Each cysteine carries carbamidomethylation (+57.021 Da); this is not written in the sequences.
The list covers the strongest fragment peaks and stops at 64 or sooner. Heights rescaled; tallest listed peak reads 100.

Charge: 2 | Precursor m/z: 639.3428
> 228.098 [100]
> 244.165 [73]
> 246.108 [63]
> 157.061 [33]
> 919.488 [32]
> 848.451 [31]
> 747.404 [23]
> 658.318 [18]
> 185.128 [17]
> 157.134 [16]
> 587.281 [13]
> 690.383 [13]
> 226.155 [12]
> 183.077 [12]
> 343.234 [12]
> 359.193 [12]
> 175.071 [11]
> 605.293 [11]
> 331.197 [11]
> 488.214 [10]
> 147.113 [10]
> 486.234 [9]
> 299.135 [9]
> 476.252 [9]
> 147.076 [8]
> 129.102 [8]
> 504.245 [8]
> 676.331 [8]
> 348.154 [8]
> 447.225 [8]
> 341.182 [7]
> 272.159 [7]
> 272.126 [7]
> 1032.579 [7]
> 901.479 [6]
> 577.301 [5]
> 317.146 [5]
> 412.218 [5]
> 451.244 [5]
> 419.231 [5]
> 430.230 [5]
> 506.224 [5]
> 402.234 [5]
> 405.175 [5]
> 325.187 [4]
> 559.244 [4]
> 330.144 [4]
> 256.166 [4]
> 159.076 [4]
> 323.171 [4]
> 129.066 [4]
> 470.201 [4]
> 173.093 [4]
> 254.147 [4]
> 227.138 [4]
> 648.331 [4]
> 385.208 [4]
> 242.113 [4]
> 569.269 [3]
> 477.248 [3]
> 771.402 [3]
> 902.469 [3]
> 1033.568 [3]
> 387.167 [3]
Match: SSALATGPSYVPK 0.99
Elemental formula: C57H92N14O19
Calculated mass: 1276.6663 Da
Precursor error: +3.7 ppm
Matched intensity: 76%
Backbone bonds with an ion: 9 of 12
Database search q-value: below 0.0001
Precursor neutral mass: 1276.671 Da
Order not shown by the fragments: P8-Y10
Fragment matches:
y1-H2O+: 129.10
a2+: 147.08
y1+: 147.11
b2-H2O+: 157.06
AL-CO internal: 157.13
SA internal: 159.08
AT internal: 173.09
b2+: 175.07
AL internal: 185.13
y2-H2O+: 226.16
y2-NH3+: 227.14
b3-H2O+: 228.10
GPS internal: 242.11
y2+: 244.17
b3+: 246.11
ALA internal: 256.17
SAL internal: 272.16
PSY-H2O internal: 330.14
a4+: 331.20
b4-H2O+: 341.18
y3+: 343.23
PSY internal: 348.15
b4+: 359.19
a5+: 402.23
GPSY internal: 405.18
b5-H2O+: 412.22
b5+: 430.23
PSYV internal: 447.23
y9-H2O++: 451.24
y6+: 690.38
y7+: 747.40
y8+: 848.45
y9-H2O+: 901.48
y9-NH3+: 902.47
y9+: 919.49
y10+: 1032.58

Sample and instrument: Sample organism: Chlamydomonas reinhardtii. Sample conditions: strain: 21gr (CC-1690, mt+); genotype: wild type; material: cilia. Proteolysis: trypsin. Fragmentation: HCD; instrument: Q Exactive HF.